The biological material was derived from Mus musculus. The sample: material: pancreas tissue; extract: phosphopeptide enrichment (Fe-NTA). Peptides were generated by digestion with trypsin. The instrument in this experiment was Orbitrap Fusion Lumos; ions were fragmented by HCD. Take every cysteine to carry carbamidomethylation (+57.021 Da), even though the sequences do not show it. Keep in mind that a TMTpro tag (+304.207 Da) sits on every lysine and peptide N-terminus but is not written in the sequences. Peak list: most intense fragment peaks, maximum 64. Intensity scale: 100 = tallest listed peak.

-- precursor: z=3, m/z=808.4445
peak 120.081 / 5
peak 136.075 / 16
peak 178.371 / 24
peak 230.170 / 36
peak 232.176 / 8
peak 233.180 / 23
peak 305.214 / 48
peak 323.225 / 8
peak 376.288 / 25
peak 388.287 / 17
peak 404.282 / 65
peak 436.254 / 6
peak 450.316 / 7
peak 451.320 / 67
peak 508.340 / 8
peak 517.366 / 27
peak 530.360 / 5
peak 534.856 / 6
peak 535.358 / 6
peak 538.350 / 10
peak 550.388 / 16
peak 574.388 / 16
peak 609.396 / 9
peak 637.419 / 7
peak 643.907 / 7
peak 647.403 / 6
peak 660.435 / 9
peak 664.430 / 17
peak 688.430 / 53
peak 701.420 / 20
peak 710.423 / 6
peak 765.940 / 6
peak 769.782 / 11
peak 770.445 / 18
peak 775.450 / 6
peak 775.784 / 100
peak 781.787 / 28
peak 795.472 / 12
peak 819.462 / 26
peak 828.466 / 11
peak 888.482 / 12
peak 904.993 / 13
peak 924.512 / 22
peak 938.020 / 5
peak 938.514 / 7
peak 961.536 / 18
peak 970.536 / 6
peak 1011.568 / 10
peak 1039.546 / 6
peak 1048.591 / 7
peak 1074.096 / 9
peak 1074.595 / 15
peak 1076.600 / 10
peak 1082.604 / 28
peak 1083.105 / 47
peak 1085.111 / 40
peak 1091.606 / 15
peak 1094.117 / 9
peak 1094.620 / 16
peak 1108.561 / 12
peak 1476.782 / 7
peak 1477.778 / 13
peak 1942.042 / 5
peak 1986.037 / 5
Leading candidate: VLGNPKS(ph)DEMNVK
Match confidence: 0.99
Calculated mass: 2422.3113 Da; Precursor mass error: +0.2 ppm; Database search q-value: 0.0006; Source protein: Myosin light polypeptide 6 (Myl6, Q60605); Position in protein: 51-63; Protein's organism: Mus musculus; Order not fixed by the main ion series: P5-K6
Labelled peaks:
peak 120.081 / 5 <?>
peak 136.075 / 16 <?>
peak 178.371 / 24 <?>
peak 230.170 / 36 <?>
peak 232.176 / 8 <?>
peak 233.180 / 23 <?>
peak 305.214 / 48 <cleaved tag>
peak 323.225 / 8 <?>
peak 376.288 / 25 <a_1>
peak 388.287 / 17 <?>
peak 404.282 / 65 <b_1>
peak 436.254 / 6 <?>
peak 450.316 / 7 <?>
peak 451.320 / 67 <y_1>
peak 508.340 / 8 <?>
peak 517.366 / 27 <b_2>
peak 530.360 / 5 <int(PK)>
peak 534.856 / 6 <?>
peak 535.358 / 6 <?>
peak 538.350 / 10 <?>
peak 550.388 / 16 <y_2>
peak 574.388 / 16 <b_3>
peak 609.396 / 9 <b_6^2>
peak 637.419 / 7 <?>
peak 643.907 / 7 <b_7-H3PO4^2>
peak 647.403 / 6 <y_3-NH3>
peak 660.435 / 9 <a_4>
peak 664.430 / 17 <y_3>
peak 688.430 / 53 <b_4>
peak 701.420 / 20 <b_8-H3PO4^2>
peak 710.423 / 6 <?>
peak 765.940 / 6 <b_9-H3PO4^2>
peak 769.782 / 11 <?>
peak 770.445 / 18 <?>
peak 775.450 / 6 <?>
peak 775.784 / 100 <precursor-H3PO4^3>
peak 781.787 / 28 <?>
peak 795.472 / 12 <y_4>
peak 819.462 / 26 <y_9-H3PO4^2>
peak 828.466 / 11 <?>
peak 888.482 / 12 <b_11-H3PO4^2>
peak 904.993 / 13 <y_11-H3PO4^2>
peak 924.512 / 22 <y_5>
peak 938.020 / 5 <b_12-H3PO4^2>
peak 938.514 / 7 <b_12-H3PO4^2 iso1>
peak 961.536 / 18 <y_12-H3PO4^2>
peak 970.536 / 6 <?>
peak 1011.568 / 10 <?>
peak 1039.546 / 6 <y_6>
peak 1048.591 / 7 <?>
peak 1074.096 / 9 <?>
peak 1074.595 / 15 <?>
peak 1076.600 / 10 <?>
peak 1082.604 / 28 <?>
peak 1083.105 / 47 <?>
peak 1085.111 / 40 <?>
peak 1091.606 / 15 <?>
peak 1094.117 / 9 <?>
peak 1094.620 / 16 <?>
peak 1108.561 / 12 <y_7-H3PO4>
peak 1476.782 / 7 <?>
peak 1477.778 / 13 <?>
peak 1942.042 / 5 <?>
peak 1986.037 / 5 <?>